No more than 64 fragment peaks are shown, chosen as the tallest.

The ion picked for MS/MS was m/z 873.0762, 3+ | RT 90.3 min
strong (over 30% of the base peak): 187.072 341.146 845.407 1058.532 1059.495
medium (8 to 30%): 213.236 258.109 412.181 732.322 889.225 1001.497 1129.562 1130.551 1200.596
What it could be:
1. DAATAPGSYGVYTYAAGGVINADQER	fairly high, 90%
PTMs: none
Formula: C113H169N31O41
Calculated mass: 2616.2092 Da
Mass error: -0.9 ppm
Share of listed intensity explained: 80%
Bonds covered: 8 of 25
Protein: Htaa domain-containing protein (F6W70_11720, A0AAD3X0I5)
Protein positions: 325-350
Neutral mass: 2616.207 Da
Ion assignments: b2+ (187.072); b3+ (258.109); b4-H2O+ (341.146); b5-H2O+ (412.181); y6+ (732.322); y7+ (845.407); y9+ (1001.497); y10+ (1058.532); y11+ (1129.562); y12+ (1200.596)

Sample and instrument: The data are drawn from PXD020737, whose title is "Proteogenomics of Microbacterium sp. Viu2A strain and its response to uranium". The sample was taken from Microbacterium sp. The sample: strain: Viu2A. Cleaved with trypsin. Run on Q Exactive HF.